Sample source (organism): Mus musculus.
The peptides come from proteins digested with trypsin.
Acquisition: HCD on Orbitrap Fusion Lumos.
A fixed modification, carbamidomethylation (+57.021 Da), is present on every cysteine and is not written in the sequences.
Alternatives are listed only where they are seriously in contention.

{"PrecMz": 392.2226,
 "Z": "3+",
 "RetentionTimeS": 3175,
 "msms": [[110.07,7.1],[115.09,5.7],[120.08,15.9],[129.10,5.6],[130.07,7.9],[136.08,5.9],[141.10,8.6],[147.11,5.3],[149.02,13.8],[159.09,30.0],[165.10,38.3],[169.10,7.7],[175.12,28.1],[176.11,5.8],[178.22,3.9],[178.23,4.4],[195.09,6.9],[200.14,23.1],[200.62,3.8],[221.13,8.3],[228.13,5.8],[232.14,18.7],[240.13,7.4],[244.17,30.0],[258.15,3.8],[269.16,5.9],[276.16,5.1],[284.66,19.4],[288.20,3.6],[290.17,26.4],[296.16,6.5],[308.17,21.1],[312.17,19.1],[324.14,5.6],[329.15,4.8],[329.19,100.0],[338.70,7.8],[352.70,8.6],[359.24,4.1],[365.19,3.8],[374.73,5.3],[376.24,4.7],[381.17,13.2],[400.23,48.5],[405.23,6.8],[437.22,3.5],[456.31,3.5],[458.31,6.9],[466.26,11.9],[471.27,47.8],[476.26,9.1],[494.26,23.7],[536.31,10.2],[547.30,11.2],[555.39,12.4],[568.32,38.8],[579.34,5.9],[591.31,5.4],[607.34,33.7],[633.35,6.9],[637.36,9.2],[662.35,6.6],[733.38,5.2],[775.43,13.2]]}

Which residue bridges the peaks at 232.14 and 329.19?
The interval measures 97.05 and matches proline (P), residue mass 97.05.

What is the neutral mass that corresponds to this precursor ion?
Using (m/z − 1.00728) × 3, the mass is 1173.646 Da.

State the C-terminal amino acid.
R, that is, arginine.

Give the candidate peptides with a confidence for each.
LGHWLPAAPGR
Probability correct: 0.99

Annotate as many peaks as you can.
  175.12 y1
  232.14 y2
  329.19 y3
  165.10 y3²⁺
  400.23 y4
  200.62 y4²⁺
  471.27 y5
  568.32 y6
  284.66 y6²⁺
  308.17 b3
  494.26 b4
  607.34 b5
  352.70 b6²⁺
  775.43 b7
  312.17 y3-NH3
  466.26 a4
  579.34 a5
  141.10 internal PA-CO
  169.10 internal PA
  195.09 internal GH
  240.13 internal PAA
  324.14 internal HW
  381.17 internal GHW
  110.07 immonium H
  159.09 immonium W

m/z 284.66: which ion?
mz=284.66; ion=y6²⁺; description=the last 6 residues (PAAPGR), charge 2+

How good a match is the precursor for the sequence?
We calculate m/z 392.2208, so the error is +4.5 ppm.

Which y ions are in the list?
y1, y2, y3, y4, y5 and y6.

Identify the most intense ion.
The ion y3 accounts for m/z 329.19: the last 3 residues (PGR), charge 1+.